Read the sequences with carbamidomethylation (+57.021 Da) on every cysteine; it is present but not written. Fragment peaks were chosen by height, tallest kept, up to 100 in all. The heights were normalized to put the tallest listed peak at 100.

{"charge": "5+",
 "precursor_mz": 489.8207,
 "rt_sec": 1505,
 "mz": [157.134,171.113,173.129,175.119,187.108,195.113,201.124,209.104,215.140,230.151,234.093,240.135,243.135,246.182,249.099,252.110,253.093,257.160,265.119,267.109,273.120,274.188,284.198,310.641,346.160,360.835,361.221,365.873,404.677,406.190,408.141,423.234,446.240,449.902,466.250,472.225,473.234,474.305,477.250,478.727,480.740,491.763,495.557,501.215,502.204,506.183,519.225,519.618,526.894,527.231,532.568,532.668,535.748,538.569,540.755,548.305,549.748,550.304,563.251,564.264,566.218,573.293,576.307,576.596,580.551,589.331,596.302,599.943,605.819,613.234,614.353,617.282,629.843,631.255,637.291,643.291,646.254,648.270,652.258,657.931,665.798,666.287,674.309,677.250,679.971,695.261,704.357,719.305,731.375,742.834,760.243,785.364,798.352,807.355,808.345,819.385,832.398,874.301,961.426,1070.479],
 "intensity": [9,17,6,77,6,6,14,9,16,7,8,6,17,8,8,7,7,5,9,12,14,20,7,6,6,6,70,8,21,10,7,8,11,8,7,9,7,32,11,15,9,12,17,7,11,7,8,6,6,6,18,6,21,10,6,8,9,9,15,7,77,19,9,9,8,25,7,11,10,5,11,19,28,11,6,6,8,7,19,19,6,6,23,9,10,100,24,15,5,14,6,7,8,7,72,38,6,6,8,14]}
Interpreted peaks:
- y1, 175.119
- a2, 234.093
- int(GGH), 252.110
- y2-NH3, 257.160
- y2, 274.188
- y3, 361.221
- y4, 474.305
- y8 2+, 478.727
- y13 3+, 495.557
- b4-H2O, 501.215
- b4-NH3, 502.204
- b4, 519.225
- y10-NH3 2+, 527.231
- y10 2+, 535.748
- y14 3+, 538.569
- b9 2+, 549.748
- y5, 589.331
- y16 3+, 599.943
- y11 2+, 617.282
- b5, 648.270
- b17 3+, 657.931
- y12-NH3 2+, 665.798
- y12 2+, 674.309
- y6, 704.357
- b6, 719.305
- y13 2+, 742.834
- y14-H2O 2+, 798.352
- y14 2+, 807.355
- y7, 819.385
- b7, 832.398
- b8, 961.426
- y10, 1070.479
Assignment: CTKEEAIEHNYGGHDDDLSVR 99%
PTMs: only the fixed ones | Formula: C100H153N31O39S | Calculated mass: 2444.0663 Da | Precursor error: +0.3 ppm | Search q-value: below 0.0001 | Observed mass: 2444.067 Da | Order not fixed by the main ion series: C1-E4
Another precursor seems to contribute: GLLECCAR, charge 2, m/z 489.73; its peaks: b2 171.113, b3 284.198, y3 406.190, y4 566.218, y5 695.261, y6 808.345

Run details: The sample is from Mus musculus. Recorded for this sample: strain: C57; material: sensorimotor cortex homogenate; treatment: alpha-synuclein preformed fibrils; time: 3 months post-injection; extract: phosphopeptide enrichment (PolyMAC). The digest was prepared with trypsin. Fragmentation by HCD; spectra measured on Orbitrap Fusion Lumos.